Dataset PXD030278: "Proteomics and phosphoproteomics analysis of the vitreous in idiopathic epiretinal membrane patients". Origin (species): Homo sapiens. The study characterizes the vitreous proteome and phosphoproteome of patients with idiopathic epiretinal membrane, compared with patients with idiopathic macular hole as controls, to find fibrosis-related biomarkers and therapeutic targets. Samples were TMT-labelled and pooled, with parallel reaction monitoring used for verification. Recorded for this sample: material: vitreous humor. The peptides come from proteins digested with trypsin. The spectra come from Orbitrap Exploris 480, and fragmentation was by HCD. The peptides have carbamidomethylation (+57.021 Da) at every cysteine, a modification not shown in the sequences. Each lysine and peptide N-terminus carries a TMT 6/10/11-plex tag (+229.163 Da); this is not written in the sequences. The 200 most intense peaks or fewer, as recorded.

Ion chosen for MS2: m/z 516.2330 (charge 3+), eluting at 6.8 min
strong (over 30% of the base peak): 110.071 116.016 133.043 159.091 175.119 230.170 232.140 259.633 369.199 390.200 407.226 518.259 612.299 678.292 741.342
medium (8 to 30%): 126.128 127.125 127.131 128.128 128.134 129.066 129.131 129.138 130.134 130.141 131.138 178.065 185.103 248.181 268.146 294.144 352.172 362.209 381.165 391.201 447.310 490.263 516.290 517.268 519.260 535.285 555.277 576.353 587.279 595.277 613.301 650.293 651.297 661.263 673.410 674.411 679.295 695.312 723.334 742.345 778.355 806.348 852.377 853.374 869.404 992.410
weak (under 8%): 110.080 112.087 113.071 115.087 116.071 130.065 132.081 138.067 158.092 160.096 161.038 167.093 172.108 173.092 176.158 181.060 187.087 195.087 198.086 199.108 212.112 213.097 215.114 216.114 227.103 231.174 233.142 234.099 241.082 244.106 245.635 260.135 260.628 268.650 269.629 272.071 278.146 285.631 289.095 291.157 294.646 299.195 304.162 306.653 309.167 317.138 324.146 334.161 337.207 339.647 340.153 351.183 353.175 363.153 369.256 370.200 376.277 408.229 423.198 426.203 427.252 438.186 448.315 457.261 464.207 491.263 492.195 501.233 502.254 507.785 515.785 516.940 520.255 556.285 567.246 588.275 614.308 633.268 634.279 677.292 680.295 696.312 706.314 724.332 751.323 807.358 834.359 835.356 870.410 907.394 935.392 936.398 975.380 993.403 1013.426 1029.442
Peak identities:
y1 +R	175.119
y2 +G	232.140
y3 +H	369.199
y3^2	185.103
y4 +W	555.277
y5 +G	612.299
y5^2	306.653
y6 +E	741.342
y7 +Q	869.404
b1 +C	390.200
b2 +Q	518.259
b3 +C	678.292
b4 +Q	806.348
b5 +E	935.392
b6 +G	992.410
y1-17	158.092
y2-17	215.114
y3-17	352.172
y4-17^2	269.629
y5-17	595.277
y6-18	723.334
y7-17	852.377
y7-18^2	426.203
b2-17	501.233
b3-17	661.263
b6-17	975.380
a1	362.209
a2	490.263
a3	650.293
a4	778.355
a5	907.394
int HG-28	167.093
int HG	195.087
int GW-28	216.114
int GW	244.106
int QC	289.095
int WH	324.146
int GWH	381.165
int GWHG	438.186
immonium H	110.071
immonium R-17	112.087
immonium C(cam)	133.043
immonium W	159.091
whole tag	230.170
reporter ion	126.128
reporter ion	127.125
reporter ion	127.131
reporter ion	128.128
reporter ion	128.134
reporter ion	129.131
reporter ion	129.138
reporter ion	130.134
reporter ion	130.141
reporter ion	131.138
immonium W M+1	160.096
whole tag M+1	231.174
y2 M+1	233.142
y3-17 M+1	353.175
y3 M+1	370.200
b1 M+1	391.201
a2 M+1	491.263
b2 M+1	519.260
y4 M+1	556.285
y5 M+1	613.301
y5 M+2	614.308
a3 M+1	651.297
b3 M+1	679.295
b3 M+2	680.295
y6-18 M+1	724.332
y6 M+1	742.345
b4 M+1	807.358
y7-17 M+1	853.374
y7 M+1	870.410
b5 M+1	936.398
Assignment: CQCQEGWHGR (firm)
Modifications: only the fixed ones | Elemental formula: C60[13C]4H96N21[15N]O19S2 | Calculated monoisotopic mass: 1545.6768 Da | Error: +0.2 ppm | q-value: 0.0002 | Protein match: Wnt inhibitory factor 1 (WIF1, Q9Y5W5) | Residues: 326-335 | Residues the ladder does not order: none